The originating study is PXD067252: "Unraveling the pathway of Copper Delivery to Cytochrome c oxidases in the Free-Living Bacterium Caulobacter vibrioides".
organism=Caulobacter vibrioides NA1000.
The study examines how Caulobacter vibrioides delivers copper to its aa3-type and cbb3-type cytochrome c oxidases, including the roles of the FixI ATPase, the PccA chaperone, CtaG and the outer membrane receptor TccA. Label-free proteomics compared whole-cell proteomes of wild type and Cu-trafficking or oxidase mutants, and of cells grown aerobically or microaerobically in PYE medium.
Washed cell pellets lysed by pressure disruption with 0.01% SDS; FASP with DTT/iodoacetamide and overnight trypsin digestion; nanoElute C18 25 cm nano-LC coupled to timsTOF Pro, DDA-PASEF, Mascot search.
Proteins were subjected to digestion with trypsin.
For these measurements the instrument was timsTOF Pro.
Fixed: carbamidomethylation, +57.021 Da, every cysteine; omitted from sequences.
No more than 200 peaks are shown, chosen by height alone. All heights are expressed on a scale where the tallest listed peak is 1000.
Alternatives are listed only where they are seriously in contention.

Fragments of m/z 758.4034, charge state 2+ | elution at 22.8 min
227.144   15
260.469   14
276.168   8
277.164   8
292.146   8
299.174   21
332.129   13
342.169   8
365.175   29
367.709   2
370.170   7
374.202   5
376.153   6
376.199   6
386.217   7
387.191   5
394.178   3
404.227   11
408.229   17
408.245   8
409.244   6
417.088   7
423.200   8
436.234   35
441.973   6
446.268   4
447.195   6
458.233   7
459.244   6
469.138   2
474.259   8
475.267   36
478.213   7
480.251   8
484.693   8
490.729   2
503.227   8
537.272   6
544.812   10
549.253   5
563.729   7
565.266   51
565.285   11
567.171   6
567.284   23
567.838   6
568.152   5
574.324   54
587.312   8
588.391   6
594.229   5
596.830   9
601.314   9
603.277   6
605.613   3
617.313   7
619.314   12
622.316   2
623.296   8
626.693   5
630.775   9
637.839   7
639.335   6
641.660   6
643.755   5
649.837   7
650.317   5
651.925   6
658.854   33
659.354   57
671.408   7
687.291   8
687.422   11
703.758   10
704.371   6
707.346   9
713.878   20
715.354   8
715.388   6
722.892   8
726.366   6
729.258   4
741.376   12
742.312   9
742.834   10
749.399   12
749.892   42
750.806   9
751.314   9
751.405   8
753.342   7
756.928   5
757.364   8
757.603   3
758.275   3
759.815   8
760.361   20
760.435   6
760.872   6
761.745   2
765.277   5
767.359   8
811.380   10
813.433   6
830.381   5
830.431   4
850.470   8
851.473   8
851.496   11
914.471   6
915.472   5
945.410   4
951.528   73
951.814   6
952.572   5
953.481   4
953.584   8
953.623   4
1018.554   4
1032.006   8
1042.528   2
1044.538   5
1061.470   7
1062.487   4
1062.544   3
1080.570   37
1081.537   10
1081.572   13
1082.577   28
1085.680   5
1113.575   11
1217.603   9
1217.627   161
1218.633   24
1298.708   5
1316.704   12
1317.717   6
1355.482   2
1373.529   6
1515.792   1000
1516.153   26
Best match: AQVHETYIVAQTR
Estimated probability: 0.99
Modified residues: none
Formula: C66H106N20O21
Monoisotopic mass: 1514.7841 Da
Matched intensity: 66%
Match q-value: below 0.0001
Protein: DNA mismatch repair protein MutL (mutL, B8H173)
Position in protein: 453-465
Taxon: Caulobacter vibrioides
Neutral mass: 1514.792 Da
Identified fragments: 276.168 = y2+; 404.227 = y3+; 475.267 = y4+; 574.324 = y5+; 687.422 = y6+; 850.470 = y7+; 951.528 = y8+; 1080.570 = y9+; 1217.627 = y10+; 1316.704 = y11+; 658.854 = y11++; 722.892 = y12++; 299.174 = b3+; 436.234 = b4+; 565.266 = b5+; 386.217 = y3-H2O+; 458.233 = y4-NH3+; 1062.544 = y9-H2O+; 1298.708 = y11-H2O+; 649.837 = y11-H2O++; 713.878 = y12-H2O++; 811.380 = b7-H2O+; 749.399 = precursor-H2O++; 749.892 = precursor-NH3++; 1515.792 = precursor+; 851.473 = y7+ isotope; 1081.572 = y9+ isotope; 1218.633 = y10+ isotope; 1317.717 = y11+ isotope